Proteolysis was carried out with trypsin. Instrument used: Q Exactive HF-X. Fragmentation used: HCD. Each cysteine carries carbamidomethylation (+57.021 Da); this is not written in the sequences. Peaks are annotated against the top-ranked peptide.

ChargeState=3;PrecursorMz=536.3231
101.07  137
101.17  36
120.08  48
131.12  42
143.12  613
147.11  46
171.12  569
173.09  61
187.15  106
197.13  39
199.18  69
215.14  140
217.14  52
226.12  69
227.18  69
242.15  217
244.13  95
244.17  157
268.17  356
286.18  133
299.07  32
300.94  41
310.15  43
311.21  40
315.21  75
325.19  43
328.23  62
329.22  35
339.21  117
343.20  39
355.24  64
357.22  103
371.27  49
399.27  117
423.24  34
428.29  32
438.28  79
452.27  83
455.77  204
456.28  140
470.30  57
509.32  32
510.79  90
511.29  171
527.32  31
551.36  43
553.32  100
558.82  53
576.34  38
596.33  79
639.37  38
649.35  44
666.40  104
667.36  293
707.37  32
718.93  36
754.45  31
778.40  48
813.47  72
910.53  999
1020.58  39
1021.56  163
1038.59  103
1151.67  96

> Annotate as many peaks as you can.
147.11: y1 | 244.17: y2 | 315.21: y3 | 452.27: y4 | 553.32: y5 | 666.40: y6 | 813.47: y7 | 910.53: y8 | 455.77: y8^2+ | 1038.59: y9 | 1151.67: y10 | 576.34: y10^2+ | 718.93: y13^2+ | 754.45: y14^2+ | 171.12: b2 | 242.15: b3 | 343.20: b4 | 1020.58: y9-H2O | 1021.56: y9-NH3 | 510.79: y9-H2O^2+ | 511.29: y9-NH3^2+ | 325.19: b4-H2O | 438.28: b5-H2O | 551.36: b6-H2O | 143.12: a2 | 173.09: int(AT) | 187.15: int(TL-CO) | 197.13: int(TL-H2O) | 199.18: int(LL-CO) | 215.14: int(TL) | 226.12: int(QP) | 227.18: int(LL) | 244.13: int(AAT) | 268.17: int(ATL-H2O) | 286.18: int(ATL) | 310.15: int(THA) | 328.23: int(TLL) | 339.21: int(LQP) | 355.24: int(LLQ) | 357.22: int(AATL) | 399.27: int(ATLL) | 423.24: int(LTHA) | 596.33: int(PFLTH) | 667.36: int(PFLTHA) | 101.07: Imm-Q | 120.08: Imm-F

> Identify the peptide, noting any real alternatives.
VAATLLQPFLTHAPK, 0.99

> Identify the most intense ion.
What appears at m/z 910.53 is y8, namely the last 8 residues (PFLTHAPK), charge 1+.

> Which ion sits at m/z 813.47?
m/z 813.47 is labelled y7, which refers to the last 7 residues (FLTHAPK), charge 1+.

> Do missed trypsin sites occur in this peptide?
Zero missed sites.